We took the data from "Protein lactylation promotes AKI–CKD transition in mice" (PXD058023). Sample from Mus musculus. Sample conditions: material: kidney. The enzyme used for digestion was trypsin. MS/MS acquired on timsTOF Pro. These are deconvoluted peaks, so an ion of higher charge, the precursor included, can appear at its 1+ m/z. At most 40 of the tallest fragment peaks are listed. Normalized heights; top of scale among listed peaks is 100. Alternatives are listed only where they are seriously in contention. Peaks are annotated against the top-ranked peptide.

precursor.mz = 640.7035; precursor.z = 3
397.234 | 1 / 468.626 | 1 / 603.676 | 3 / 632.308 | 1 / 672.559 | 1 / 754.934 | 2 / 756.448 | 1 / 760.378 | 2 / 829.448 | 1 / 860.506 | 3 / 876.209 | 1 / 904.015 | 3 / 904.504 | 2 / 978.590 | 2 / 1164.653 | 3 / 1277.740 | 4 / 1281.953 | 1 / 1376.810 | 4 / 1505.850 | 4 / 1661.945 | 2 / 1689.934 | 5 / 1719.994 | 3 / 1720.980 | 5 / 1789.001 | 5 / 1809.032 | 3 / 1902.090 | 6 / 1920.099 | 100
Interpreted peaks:
mz,ion
978.590,y8
1164.653,y10 +AD
1277.740,y11 +L
1376.810,y12 +V
1505.850,y13 +E
1719.994,y14 +K[+86.0368]
904.015,y15(2+) +S
756.448,b6
1689.934,b14
1789.001,b15 +V
1661.945,a14
1920.099,parent
Possible identities:
  ISK[+86.0368]EVLADRPLFPHVL	90%
Modifications: hydroxyisobutyrylation on K3
Formula: C90H146N22O24
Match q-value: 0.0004
Protein's organism: Mus musculus
Measured neutral mass: 1919.089 Da
Peptide ends: one end was not made by the enzyme
Residues the ladder does not order: A7-D8, R9-H14